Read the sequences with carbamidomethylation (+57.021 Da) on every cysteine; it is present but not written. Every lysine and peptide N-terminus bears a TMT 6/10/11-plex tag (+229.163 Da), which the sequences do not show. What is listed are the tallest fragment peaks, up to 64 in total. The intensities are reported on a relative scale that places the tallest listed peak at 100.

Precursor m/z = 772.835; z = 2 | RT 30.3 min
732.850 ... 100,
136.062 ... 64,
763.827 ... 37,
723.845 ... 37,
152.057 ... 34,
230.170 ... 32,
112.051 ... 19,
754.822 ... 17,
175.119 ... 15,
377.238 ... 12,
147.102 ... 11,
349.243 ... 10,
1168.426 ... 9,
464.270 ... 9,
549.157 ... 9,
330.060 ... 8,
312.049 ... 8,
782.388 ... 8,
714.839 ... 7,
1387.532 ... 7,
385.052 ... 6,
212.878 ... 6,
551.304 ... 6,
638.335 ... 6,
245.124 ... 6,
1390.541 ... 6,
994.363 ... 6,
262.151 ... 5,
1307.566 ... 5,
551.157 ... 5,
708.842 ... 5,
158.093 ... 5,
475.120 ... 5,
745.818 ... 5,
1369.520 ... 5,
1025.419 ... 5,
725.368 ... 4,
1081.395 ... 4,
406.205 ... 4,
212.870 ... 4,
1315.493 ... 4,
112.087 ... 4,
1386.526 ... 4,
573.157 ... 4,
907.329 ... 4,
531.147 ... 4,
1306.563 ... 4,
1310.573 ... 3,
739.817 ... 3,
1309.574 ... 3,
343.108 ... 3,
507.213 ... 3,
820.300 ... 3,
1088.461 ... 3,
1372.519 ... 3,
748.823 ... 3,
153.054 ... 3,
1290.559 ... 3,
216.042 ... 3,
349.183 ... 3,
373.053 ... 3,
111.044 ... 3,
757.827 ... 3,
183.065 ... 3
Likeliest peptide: FSSSSGY[Phospho]GGGSSR
Est. probability: 0.99
Alternative assignments: none in contention
Elemental formula: C58[13C]4H95N17[15N]O26P; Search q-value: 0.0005; Protein: Keratin, type I cytoskeletal 9 (KRT9, P35527); Organism: Homo sapiens; Observed mass: 1543.655 Da; Order not fixed by the main ion series: none
Matched peaks:
732.850 ... 100 "?",
136.062 ... 64 "?",
763.827 ... 37 "p-H2O 2+",
723.845 ... 37 "p-H3PO4 2+",
152.057 ... 34 "?",
230.170 ... 32 "whole tag",
112.051 ... 19 "?",
754.822 ... 17 "?",
175.119 ... 15 "y1",
377.238 ... 12 "b1",
147.102 ... 11 "?",
349.243 ... 10 "a1",
1168.426 ... 9 "y12",
464.270 ... 9 "b2",
549.157 ... 9 "?",
330.060 ... 8 "?",
312.049 ... 8 "?",
782.388 ... 8 "b6",
714.839 ... 7 "?",
1387.532 ... 7 "?",
385.052 ... 6 "?",
212.878 ... 6 "?",
551.304 ... 6 "b3",
638.335 ... 6 "b4",
245.124 ... 6 "y2-NH3",
1390.541 ... 6 "?",
994.363 ... 6 "y10",
262.151 ... 5 "y2",
1307.566 ... 5 "?",
551.157 ... 5 "?",
708.842 ... 5 "?",
158.093 ... 5 "y1-NH3",
475.120 ... 5 "internal SSGY[Phospho]",
745.818 ... 5 "?",
1369.520 ... 5 "?",
1025.419 ... 5 "b7",
725.368 ... 4 "b5",
1081.395 ... 4 "y11",
406.205 ... 4 "y4",
212.870 ... 4 "?",
1315.493 ... 4 "?",
112.087 ... 4 "immonium R-NH3",
1386.526 ... 4 "?",
573.157 ... 4 "?",
907.329 ... 4 "y9",
531.147 ... 4 "?",
1306.563 ... 4 "?",
1310.573 ... 3 "?",
739.817 ... 3 "?",
1309.574 ... 3 "?",
343.108 ... 3 "?",
507.213 ... 3 "?",
820.300 ... 3 "y8",
1088.461 ... 3 "?",
1372.519 ... 3 "?",
748.823 ... 3 "?",
153.054 ... 3 "?",
1290.559 ... 3 "?",
216.042 ... 3 "immonium Y(ph)",
349.183 ... 3 "y3",
373.053 ... 3 "?",
111.044 ... 3 "?",
757.827 ... 3 "?",
183.065 ... 3 "?"

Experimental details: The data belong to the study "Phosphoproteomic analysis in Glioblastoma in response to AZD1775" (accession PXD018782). Sample species: Homo sapiens. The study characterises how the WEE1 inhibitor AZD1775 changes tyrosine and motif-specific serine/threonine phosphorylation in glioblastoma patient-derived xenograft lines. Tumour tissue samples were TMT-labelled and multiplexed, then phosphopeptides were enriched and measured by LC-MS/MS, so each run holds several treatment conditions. Conditions of this sample: strain: patient-derived xenograft line GBM22; material: glioblastoma xenograft tumour tissue; health: glioblastoma; method: TMT6plex labelling. The digest was prepared with trypsin. The spectra were recorded with HCD fragmentation.